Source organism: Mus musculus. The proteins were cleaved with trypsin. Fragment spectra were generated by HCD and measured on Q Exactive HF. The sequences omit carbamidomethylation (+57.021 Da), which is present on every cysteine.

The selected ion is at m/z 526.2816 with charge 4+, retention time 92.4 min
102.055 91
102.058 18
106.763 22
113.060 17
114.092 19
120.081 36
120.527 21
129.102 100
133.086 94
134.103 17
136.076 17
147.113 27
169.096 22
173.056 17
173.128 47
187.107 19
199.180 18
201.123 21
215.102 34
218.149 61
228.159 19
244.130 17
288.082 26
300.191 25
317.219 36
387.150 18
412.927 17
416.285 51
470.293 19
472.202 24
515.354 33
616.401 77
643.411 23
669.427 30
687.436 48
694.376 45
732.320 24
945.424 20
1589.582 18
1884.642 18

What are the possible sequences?
* VDGDALMKDVEEIATVVVAK	0.99

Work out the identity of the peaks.
  102.055 imm E
  129.102 y1-18
  147.113 y1
  187.107 a2
  201.123 y2-17
  215.102 b2
  218.149 y2
  244.130 a3
  288.082 int DGD
  300.191 y3-17
  317.219 y3
  387.150 b4
  416.285 y4
  515.354 y5
  616.401 y6
  669.427 y7-18
  687.436 y7
  945.424 b9

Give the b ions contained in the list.
b2, b4 and b9.

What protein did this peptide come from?
Protein LLP homolog (Llph, Q9D945), residues 35 to 54.

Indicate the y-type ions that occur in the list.
y1, y2, y3, y4, y5, y6 and y7.